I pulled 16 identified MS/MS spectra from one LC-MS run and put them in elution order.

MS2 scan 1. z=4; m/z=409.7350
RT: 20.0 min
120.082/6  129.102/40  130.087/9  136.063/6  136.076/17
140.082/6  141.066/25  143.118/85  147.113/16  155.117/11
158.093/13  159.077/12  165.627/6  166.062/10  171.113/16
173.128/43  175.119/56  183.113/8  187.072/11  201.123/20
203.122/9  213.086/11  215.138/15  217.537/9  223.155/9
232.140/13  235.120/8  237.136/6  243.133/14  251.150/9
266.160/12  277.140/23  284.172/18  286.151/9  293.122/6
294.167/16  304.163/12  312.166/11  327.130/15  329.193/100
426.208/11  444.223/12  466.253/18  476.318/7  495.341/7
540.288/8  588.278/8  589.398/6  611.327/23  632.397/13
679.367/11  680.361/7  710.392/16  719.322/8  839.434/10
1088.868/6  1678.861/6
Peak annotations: 329.193 -> y3 | 175.119 -> y1 | 466.253 -> y4 | 327.130 -> int(PDN) | 158.093 -> y1-NH3 | 232.140 -> y2 | 312.166 -> y3-NH3 | 679.367 -> y6 | 223.155 -> a2 | 251.150 -> b2 | 495.341 -> int(RPLK)
Suggested sequence: IHRPLKPDNVHPGR, probability 90%
Chemical formula: C72H118N26O18
Mass error: -0.5 ppm
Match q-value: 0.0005
Protein: Putative glucose-6-phosphate 1-epimerase (PMI1505, B4EXT8)
Species: Proteus mirabilis
Measured neutral mass: 1634.911 Da

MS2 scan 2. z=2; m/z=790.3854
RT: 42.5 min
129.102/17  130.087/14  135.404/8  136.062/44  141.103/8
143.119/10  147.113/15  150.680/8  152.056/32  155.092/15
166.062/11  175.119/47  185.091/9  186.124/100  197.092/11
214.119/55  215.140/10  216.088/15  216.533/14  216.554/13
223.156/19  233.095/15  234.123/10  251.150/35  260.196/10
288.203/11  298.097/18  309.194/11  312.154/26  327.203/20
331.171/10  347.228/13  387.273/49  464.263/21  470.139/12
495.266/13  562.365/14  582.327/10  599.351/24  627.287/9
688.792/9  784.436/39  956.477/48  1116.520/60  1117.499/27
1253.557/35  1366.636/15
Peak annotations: 186.124 -> a2 | 1116.520 -> y10 | 214.119 -> b2 | 387.273 -> y3 | 956.477 -> y9 | 175.119 -> y1 | 784.436 -> y7 | 251.150 -> int(LH) | 1253.557 -> y11 | 312.154 -> int(PDV) | 599.351 -> y5 | 464.263 -> b4 | 327.203 -> b3 | 223.156 -> int(LH-CO) | 298.097 -> int(HC(cam)) | 1366.636 -> y12 | 309.194 -> b3-H2O | 288.203 -> y2 | 197.092 -> b2-NH3 | 582.327 -> y5-NH3 | 627.287 -> y11^2+
Suggested sequence: NVLHC(cam)GDNAPDVIR, probability 99%
Chemical formula: C65H106N22O22S
Mass error: -0.6 ppm
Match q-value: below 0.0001
Protein: GTP cyclohydrolase 1 type 2 homolog (PMI0556, B4ESP6)
Species: Proteus mirabilis
Measured neutral mass: 1578.756 Da

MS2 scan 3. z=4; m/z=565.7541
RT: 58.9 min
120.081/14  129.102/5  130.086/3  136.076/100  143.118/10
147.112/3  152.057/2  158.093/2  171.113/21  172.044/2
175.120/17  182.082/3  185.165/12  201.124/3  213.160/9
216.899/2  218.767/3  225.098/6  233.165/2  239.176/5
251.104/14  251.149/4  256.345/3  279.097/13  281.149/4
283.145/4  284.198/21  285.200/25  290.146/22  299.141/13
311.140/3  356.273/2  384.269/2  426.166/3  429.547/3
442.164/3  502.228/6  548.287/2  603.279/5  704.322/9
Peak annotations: 136.076 -> Y immonium | 290.146 -> y2 | 175.120 -> y1 | 120.081 -> F immonium | 251.104 -> int(YD-CO) | 279.097 -> int(YD) | 299.141 -> a2 | 704.322 -> y6 | 225.098 -> int(HS) | 502.228 -> y4 | 603.279 -> y5 | 251.149 -> int(IH) | 283.145 -> int(YF-CO) | 426.166 -> int(DYF) | 442.164 -> b3 | 311.140 -> int(YF) | 158.093 -> y1-NH3
Suggested sequence: YYDYFIHSGSVSHTTPDDR, probability 90%
Chemical formula: C101H138N26O34
Mass error: +0.2 ppm
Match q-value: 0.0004
Protein: Glycosyltransferase (PMI2517, B4EXB6)
Species: Proteus mirabilis
Measured neutral mass: 2258.987 Da

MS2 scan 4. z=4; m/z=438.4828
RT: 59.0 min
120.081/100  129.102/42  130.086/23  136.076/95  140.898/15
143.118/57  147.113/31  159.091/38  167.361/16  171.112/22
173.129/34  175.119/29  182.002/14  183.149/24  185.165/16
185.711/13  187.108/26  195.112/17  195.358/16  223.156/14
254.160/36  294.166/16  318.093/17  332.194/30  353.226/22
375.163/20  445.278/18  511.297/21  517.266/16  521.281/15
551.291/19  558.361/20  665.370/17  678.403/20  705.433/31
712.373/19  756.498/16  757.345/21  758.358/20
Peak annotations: 129.102 -> y1-H2O | 254.160 -> b2 | 147.113 -> y1 | 332.194 -> y9^3+ | 130.086 -> y1-NH3 | 353.226 -> b3 | 511.297 -> y4 | 757.345 -> b7
Suggested sequence: RPVSSDDVEAAINHIK, probability 90%
Chemical formula: C74H123N23O26
Mass error: +0.6 ppm
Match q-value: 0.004
Protein: Transcriptional repressor NrdR (nrdR, B4EU17)
Species: Proteus mirabilis
Measured neutral mass: 1749.902 Da

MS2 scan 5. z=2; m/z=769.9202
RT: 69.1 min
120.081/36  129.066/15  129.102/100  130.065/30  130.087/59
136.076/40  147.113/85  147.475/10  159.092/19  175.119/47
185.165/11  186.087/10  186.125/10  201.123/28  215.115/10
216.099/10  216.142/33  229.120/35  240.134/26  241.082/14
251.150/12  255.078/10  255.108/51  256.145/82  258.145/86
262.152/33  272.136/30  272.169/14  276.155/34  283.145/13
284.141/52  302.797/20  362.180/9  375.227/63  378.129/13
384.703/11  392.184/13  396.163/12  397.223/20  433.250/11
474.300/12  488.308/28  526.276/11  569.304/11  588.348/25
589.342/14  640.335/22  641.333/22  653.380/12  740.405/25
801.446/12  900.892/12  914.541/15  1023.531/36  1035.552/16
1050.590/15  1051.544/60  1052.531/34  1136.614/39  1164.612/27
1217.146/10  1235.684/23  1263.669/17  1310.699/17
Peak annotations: 129.102 -> y1-H2O | 258.145 -> y2-H2O | 147.113 -> y1 | 375.227 -> y3 | 1051.544 -> b9 | 130.087 -> y1-NH3 | 255.108 -> b2-NH3 | 1136.614 -> a10 | 1023.531 -> a9 | 276.155 -> y2 | 272.136 -> b2 | 488.308 -> y4 | 1164.612 -> b10 | 1235.684 -> a11 | 640.335 -> b6 | 397.223 -> int(PWI) | 159.092 -> W immonium | 1263.669 -> b11 | 384.703 -> b7^2+ | 569.304 -> b5 | 526.276 -> b9^2+
Suggested sequence: DRPLSAQPWIVEK, probability 99%
Chemical formula: C70H111N19O20
Mass error: +0.4 ppm
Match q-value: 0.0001
Protein: Membrane protein (PMI2917, B4EZL9)
Species: Proteus mirabilis
Measured neutral mass: 1537.826 Da

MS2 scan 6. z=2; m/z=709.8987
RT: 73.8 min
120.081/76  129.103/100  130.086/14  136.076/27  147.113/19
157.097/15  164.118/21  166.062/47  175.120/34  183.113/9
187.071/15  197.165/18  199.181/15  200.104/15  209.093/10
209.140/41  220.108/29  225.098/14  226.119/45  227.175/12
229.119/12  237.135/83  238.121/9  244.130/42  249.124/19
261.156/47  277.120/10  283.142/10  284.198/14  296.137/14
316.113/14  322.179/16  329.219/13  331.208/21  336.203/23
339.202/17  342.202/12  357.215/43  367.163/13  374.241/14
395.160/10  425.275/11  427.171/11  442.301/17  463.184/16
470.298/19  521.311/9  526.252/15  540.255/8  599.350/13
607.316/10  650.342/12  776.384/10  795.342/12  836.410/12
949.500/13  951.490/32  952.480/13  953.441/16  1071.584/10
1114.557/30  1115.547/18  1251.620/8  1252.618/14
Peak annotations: 129.103 -> y1-H2O | 120.081 -> F immonium | 261.156 -> y2 | 226.119 -> b2-H2O | 357.215 -> b3 | 244.130 -> b2 | 470.298 -> b4 | 147.113 -> y1 | 442.301 -> a4 | 339.202 -> b3-H2O | 463.184 -> int(GEEF) | 130.086 -> y1-NH3 | 316.113 -> int(GEE) | 284.198 -> int(ILG) | 374.241 -> y3 | 329.219 -> a3 | 949.500 -> y8 | 342.202 -> int(DII) | 836.410 -> y7 | 521.311 -> y4
Suggested sequence: KDIILGEEFINK, probability 99%
Chemical formula: C65H107N15O20
Mass error: +0.8 ppm
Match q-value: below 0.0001
Protein: Malate dehydrogenase (mdh, B4F2A1)
Species: Proteus mirabilis
Measured neutral mass: 1417.783 Da
Likely also present: VHVMSHALHYGTSVFEGVR/3 at m/z 709.36, with 175.120 -> y1 | 237.135 -> b2 | 331.208 -> y3 | 336.203 -> b3 | 951.490 -> y9 | 1114.557 -> y10 | 1251.620 -> y11

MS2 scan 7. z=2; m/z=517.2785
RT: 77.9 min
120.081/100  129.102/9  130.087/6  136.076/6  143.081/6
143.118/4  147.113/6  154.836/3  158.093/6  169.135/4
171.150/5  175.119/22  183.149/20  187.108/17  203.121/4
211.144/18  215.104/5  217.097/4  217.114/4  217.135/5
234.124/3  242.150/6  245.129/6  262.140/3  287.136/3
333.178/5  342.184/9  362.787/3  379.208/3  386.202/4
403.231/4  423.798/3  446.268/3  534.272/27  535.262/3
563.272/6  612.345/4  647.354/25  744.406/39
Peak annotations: 120.081 -> F immonium | 744.406 -> y6 | 534.272 -> y4 | 647.354 -> y5 | 175.119 -> y1 | 183.149 -> int(PL-CO) | 211.144 -> int(PL) | 342.184 -> int(PLM) | 158.093 -> y1-NH3 | 245.129 -> int(FP) | 143.081 -> b2 | 217.135 -> int(FP-CO) | 403.231 -> y3 | 386.202 -> y3-NH3 | 287.136 -> y2-NH3
Suggested sequence: AAFPLMVER, probability 99%
Chemical formula: C47H76N12O12S
Mass error: -0.2 ppm
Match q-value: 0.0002
Protein: Lipopolysaccharide heptosyltransferase 2 (waaF, B4F131)
Species: Proteus mirabilis
Measured neutral mass: 1032.542 Da

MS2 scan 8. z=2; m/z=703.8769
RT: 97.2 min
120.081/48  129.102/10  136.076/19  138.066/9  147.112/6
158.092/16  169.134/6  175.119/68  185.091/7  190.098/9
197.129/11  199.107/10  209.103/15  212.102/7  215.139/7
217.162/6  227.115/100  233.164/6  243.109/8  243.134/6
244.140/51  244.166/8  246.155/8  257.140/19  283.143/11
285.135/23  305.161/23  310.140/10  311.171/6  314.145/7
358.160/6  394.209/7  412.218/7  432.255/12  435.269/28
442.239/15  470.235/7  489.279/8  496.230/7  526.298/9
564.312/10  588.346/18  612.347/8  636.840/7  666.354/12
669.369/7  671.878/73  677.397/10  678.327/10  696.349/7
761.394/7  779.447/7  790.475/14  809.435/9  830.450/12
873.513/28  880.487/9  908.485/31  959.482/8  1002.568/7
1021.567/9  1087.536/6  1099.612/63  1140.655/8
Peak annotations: 227.115 -> b2-NH3 | 671.878 -> precursor-CH4SO^2+ | 175.119 -> y1 | 1099.612 -> y9-CH4SO | 244.140 -> b2 | 120.081 -> F immonium | 908.485 -> b8-CH4SO | 873.513 -> y7-CH4SO | 435.269 -> y3 | 305.161 -> y2-NH3 | 158.092 -> y1-NH3 | 442.239 -> a4 | 790.475 -> y6 | 666.354 -> b6-CH4SO | 677.397 -> y5 | 564.312 -> y4 | 1021.567 -> b9-CH4SO | 470.235 -> b4
Suggested sequence: SRPEM(ox)LIELFR, probability 99%
Chemical formula: C62H103N17O18S
Mass error: +0.3 ppm
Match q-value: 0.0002
Protein: Transcription termination/antitermination protein NusA (nusA, B4F2B8)
Species: Proteus mirabilis
Measured neutral mass: 1405.739 Da

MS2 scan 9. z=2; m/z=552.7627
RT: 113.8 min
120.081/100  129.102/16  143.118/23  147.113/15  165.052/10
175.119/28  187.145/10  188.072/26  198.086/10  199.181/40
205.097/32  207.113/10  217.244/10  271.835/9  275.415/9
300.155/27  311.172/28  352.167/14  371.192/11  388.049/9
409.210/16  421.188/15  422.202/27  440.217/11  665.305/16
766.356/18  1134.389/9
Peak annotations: 175.119 -> y1 | 422.202 -> b5-H2O | 766.356 -> y6 | 665.305 -> y5 | 421.188 -> y3 | 440.217 -> b5 | 198.086 -> a3
Suggested sequence: (pyro)-QGGITLMMDR, probability 90%
Chemical formula: C45H77N13O15S2
Mass error: +0.4 ppm
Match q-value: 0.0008
Protein: Ketol-acid reductoisomerase (NADP(+)) (ilvC, B4F1U6)
Species: Proteus mirabilis
Measured neutral mass: 1103.511 Da

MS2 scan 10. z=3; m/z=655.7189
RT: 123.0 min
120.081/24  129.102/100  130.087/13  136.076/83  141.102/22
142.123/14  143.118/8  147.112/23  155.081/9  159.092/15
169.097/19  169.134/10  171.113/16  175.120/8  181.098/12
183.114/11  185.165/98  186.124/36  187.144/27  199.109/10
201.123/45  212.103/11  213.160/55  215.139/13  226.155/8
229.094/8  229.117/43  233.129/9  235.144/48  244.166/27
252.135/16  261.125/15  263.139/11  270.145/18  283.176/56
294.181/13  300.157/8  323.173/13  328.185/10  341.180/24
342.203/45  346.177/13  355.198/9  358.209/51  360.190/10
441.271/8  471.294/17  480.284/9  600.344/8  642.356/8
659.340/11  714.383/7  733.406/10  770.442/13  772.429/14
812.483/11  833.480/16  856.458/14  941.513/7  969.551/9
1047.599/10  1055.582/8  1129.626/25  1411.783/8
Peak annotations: 129.102 -> y1-H2O | 185.165 -> a2 | 136.076 -> Y immonium | 283.176 -> int(PGK) | 213.160 -> b2 | 358.209 -> y3 | 342.203 -> b3 | 1129.626 -> y10 | 341.180 -> y3-NH3 | 147.112 -> y1 | 471.294 -> y4 | 770.442 -> y7 | 130.087 -> y1-NH3 | 659.340 -> int(PYVGLE) | 812.483 -> y15^2+ | 328.185 -> int(VEV) | 360.190 -> int(PYV) | 441.271 -> b4 | 1411.783 -> y13 | 300.157 -> int(GLE) | 600.344 -> y5
Suggested sequence: IVEVIPGKPYVGLELPNK, probability 98%
Chemical formula: C93H153N21O25
Mass error: +0.1 ppm
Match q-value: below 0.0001
Protein: DNA translocase FtsK (ftsK, B4EV90)
Species: Proteus mirabilis
Measured neutral mass: 1964.135 Da

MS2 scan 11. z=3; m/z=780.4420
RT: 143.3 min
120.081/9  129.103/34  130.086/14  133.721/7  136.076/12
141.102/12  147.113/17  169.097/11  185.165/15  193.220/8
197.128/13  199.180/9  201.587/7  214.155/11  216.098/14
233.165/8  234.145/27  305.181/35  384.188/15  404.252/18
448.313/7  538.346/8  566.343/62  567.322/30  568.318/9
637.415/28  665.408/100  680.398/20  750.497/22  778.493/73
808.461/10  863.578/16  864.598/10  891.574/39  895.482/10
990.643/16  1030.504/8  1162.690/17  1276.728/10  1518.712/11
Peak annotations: 665.408 -> b7 | 778.493 -> b8 | 566.343 -> b6 | 891.574 -> b9 | 305.181 -> y3 | 129.103 -> y1-H2O | 567.322 -> y5 | 637.415 -> a7 | 234.145 -> y2 | 750.497 -> a8 | 680.398 -> y6 | 404.252 -> y4 | 1162.690 -> b12 | 147.113 -> y1 | 863.578 -> a9 | 990.643 -> b10 | 384.188 -> int(PASQ) | 130.086 -> y1-NH3 | 216.098 -> int(SQ) | 141.102 -> int(AP-CO) | 136.076 -> Y immonium | 169.097 -> int(AP) | 895.482 -> y8 | 1276.728 -> b13 | 808.461 -> y7 | 538.346 -> a6
Suggested sequence: RAPGLAVILVGDNPASQIYVASK, probability 99%
Chemical formula: C105H175N29O31
Mass error: +1.4 ppm
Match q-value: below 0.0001
Protein: Bifunctional protein FolD (folD, B4F1G5)
Species: Proteus mirabilis
Measured neutral mass: 2338.304 Da

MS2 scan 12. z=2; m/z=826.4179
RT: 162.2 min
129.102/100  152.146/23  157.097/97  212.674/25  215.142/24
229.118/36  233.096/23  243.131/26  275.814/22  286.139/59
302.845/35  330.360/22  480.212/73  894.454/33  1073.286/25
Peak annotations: 129.102 -> a2 | 157.097 -> b2 | 480.212 -> y4 | 286.139 -> b3 | 229.118 -> int(VE) | 894.454 -> y8
Suggested sequence: GVEMVELLSTLSMDK, probability 90%
Chemical formula: C70H122N16O25S2
Mass error: +0.2 ppm
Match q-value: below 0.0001
Protein: GTP pyrophosphokinase (relA, B4EUF3)
Species: Proteus mirabilis
Measured neutral mass: 1650.821 Da

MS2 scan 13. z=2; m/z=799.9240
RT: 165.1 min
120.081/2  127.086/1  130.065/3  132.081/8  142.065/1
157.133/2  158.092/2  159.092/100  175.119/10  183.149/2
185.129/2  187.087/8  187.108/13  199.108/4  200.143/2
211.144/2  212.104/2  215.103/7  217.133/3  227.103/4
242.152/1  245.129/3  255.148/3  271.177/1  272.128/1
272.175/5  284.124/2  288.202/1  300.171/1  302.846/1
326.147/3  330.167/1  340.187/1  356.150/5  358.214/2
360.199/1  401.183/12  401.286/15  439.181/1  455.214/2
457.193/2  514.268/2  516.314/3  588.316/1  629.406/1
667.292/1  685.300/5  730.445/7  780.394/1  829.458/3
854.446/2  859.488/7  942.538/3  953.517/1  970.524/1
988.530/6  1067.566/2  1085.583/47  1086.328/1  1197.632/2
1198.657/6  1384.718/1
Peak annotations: 159.092 -> W immonium | 1085.583 -> y9 | 401.286 -> y3 | 187.108 -> a2 | 401.183 -> b3 | 175.119 -> y1 | 215.103 -> b2 | 859.488 -> y7 | 730.445 -> y6 | 1198.657 -> y10 | 988.530 -> y8 | 272.175 -> int(WL-CO) | 685.300 -> int(PEETLD) | 227.103 -> int(PE) | 199.108 -> int(PE-CO) | 516.314 -> y4 | 183.149 -> int(LP-CO) | 457.193 -> int(PEET) | 514.268 -> b4 | 1067.566 -> y9-H2O | 211.144 -> int(LP) | 158.092 -> y1-NH3 | 288.202 -> y2 | 300.171 -> int(WL) | 340.187 -> int(LPE) | 970.524 -> y8-H2O | 330.167 -> int(TLD) | 271.177 -> y2-NH3
Suggested sequence: DVWLPEETLDLIR, probability 99%
Chemical formula: C73H115N17O23
Mass error: -1.1 ppm
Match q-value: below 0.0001
Protein: Isocitrate dehydrogenase [NADP] (icd, B4EVG5)
Species: Proteus mirabilis
Measured neutral mass: 1597.833 Da

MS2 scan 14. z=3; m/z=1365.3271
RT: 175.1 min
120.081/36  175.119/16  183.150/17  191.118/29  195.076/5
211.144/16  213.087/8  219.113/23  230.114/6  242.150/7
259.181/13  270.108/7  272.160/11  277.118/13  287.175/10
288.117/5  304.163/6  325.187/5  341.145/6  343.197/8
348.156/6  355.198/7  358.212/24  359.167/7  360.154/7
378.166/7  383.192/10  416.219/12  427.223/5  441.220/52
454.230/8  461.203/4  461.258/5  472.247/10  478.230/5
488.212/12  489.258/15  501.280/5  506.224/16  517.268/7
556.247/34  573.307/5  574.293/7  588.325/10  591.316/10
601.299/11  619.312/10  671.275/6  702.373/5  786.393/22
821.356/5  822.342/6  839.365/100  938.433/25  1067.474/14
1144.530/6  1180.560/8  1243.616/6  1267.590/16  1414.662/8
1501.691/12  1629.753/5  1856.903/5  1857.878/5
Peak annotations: 839.365 -> y7 | 441.220 -> y3 | 120.081 -> F immonium | 556.247 -> y4 | 191.118 -> a2 | 938.433 -> y8 | 358.212 -> int(PIF) | 219.113 -> b2 | 183.150 -> int(LP-CO) | 175.119 -> y1 | 211.144 -> int(LP) | 1267.590 -> y11 | 506.224 -> b5 | 1067.474 -> y9 | 277.118 -> int(FE) | 1501.691 -> y13 | 488.212 -> b5-H2O | 601.299 -> b6-H2O | 272.160 -> int(TGL) | 588.325 -> int(PIFMV) | 619.312 -> b6 | 383.192 -> int(VPAD) | 591.316 -> a6 | 1180.560 -> y10 | 1414.662 -> y12 | 242.150 -> int(LQ) | 378.166 -> int(FET) | 270.108 -> int(ETG-H2O) | 360.154 -> int(FET-H2O) | 822.342 -> y7-NH3 | 304.163 -> y2 | 348.156 -> b3 | 230.114 -> int(QT) | 671.275 -> y5 | 821.356 -> y7-H2O | 288.117 -> int(ETG) | 1629.753 -> y14 | 478.230 -> a5 | 461.203 -> y8-NH3^2+
Suggested sequence: AFETGLPIFMVNSNTWQTSLNLQSFSLEVPADDHER, probability 99%
Chemical formula: C182H273N47O59S
Mass error: +1.6 ppm
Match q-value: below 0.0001
Protein: Phosphate acetyltransferase (pta, B4EZE0)
Species: Proteus mirabilis
Measured neutral mass: 4092.959 Da

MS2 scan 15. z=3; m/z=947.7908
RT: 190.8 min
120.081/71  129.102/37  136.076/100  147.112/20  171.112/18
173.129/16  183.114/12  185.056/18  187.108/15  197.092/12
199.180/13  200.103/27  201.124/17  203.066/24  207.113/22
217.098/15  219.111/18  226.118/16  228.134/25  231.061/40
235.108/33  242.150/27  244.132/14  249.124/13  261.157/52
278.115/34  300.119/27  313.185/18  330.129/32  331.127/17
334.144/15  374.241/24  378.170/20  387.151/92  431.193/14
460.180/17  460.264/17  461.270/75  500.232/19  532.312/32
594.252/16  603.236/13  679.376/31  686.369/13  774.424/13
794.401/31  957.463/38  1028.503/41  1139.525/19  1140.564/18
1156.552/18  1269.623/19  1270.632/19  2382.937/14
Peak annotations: 136.076 -> Y immonium | 387.151 -> b4 | 461.270 -> y4 | 120.081 -> F immonium | 261.157 -> y2 | 1028.503 -> y9 | 231.061 -> b2 | 957.463 -> y8 | 129.102 -> y1-H2O | 278.115 -> int(YN) | 235.108 -> int(SF) | 532.312 -> y5 | 330.129 -> b3 | 679.376 -> y6 | 794.401 -> y7 | 242.150 -> int(LQ) | 200.103 -> int(QA) | 228.134 -> int(NL) | 203.066 -> a2 | 374.241 -> y3 | 207.113 -> int(SF-CO) | 147.112 -> y1 | 500.232 -> b5 | 1139.525 -> y10-NH3 | 1156.552 -> y10 | 313.185 -> int(LQA) | 171.112 -> int(GI) | 219.111 -> int(FA) | 201.124 -> int(IS) | 173.129 -> int(IS-CO) | 217.098 -> int(SF-H2O) | 244.132 -> y2-NH3 | 249.124 -> int(FT) | 183.114 -> int(IS-H2O)
Suggested sequence: DDVGISFTEFAYNLLQAYDFASLNK, probability 99%
Chemical formula: C131H189N29O42
Mass error: -1.4 ppm
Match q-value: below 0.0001
Protein: Tyrosine--tRNA ligase (tyrS, B4EWL6)
Species: Proteus mirabilis
Measured neutral mass: 2840.351 Da

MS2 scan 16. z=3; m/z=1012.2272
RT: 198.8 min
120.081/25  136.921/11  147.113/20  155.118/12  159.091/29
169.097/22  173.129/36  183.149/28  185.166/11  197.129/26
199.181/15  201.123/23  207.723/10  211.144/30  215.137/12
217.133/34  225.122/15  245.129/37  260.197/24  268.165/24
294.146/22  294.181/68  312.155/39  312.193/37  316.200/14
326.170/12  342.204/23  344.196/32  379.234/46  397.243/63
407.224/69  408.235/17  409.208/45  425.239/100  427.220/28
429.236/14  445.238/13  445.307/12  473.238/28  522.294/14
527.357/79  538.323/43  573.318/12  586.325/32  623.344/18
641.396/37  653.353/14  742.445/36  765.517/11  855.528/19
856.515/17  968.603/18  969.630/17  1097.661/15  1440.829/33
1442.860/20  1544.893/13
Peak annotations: 425.239 -> b4 | 527.357 -> y5 | 407.224 -> b4-H2O | 294.181 -> int(PLT-H2O) | 397.243 -> a4 | 538.323 -> b5 | 312.155 -> b3 | 245.129 -> int(PF) | 641.396 -> y6 | 312.193 -> int(PLT) | 742.445 -> y7 | 173.129 -> int(IS-CO) | 217.133 -> int(PF-CO) | 1440.829 -> y13 | 344.196 -> int(PFV) | 586.325 -> int(PFVEL) | 211.144 -> int(PL) | 159.091 -> W immonium | 183.149 -> int(PL-CO) | 473.238 -> int(PFVE) | 427.220 -> int(DPLT) | 197.129 -> a2 | 120.081 -> F immonium | 260.197 -> y2 | 268.165 -> int(PAV) | 201.123 -> int(IS) | 342.204 -> int(LID) | 294.146 -> b3-H2O | 169.097 -> int(PA) | 147.113 -> y1 | 855.528 -> y8 | 968.603 -> y9 | 225.122 -> b2 | 1097.661 -> y10 | 429.236 -> int(SLID) | 653.353 -> b6 | 215.137 -> int(LT) | 326.170 -> int(IDP)
Suggested sequence: (pyro)-QISLIDPLTITEWTPFVELLTNPAVLK, probability 99%
Chemical formula: C144H228N30O41
Mass error: -2.7 ppm
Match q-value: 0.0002
Protein: Ribonuclease D (rnd, B4EVV4)
Species: Proteus mirabilis
Measured neutral mass: 3033.660 Da

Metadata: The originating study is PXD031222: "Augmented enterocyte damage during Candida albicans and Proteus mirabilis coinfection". Organisms in this study: Candida albicans and Proteus mirabilis HI4320. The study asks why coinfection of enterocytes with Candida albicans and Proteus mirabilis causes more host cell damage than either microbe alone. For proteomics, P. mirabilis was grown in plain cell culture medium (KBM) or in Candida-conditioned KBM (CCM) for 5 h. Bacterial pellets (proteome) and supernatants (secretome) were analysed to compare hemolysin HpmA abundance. Recorded for this sample: strain: HI4320; medium: KBM cell culture medium; treatment: none (unconditioned medium); time: 5 h. Peptides were produced with trypsin as the protease. Instrument used: Q Exactive HF.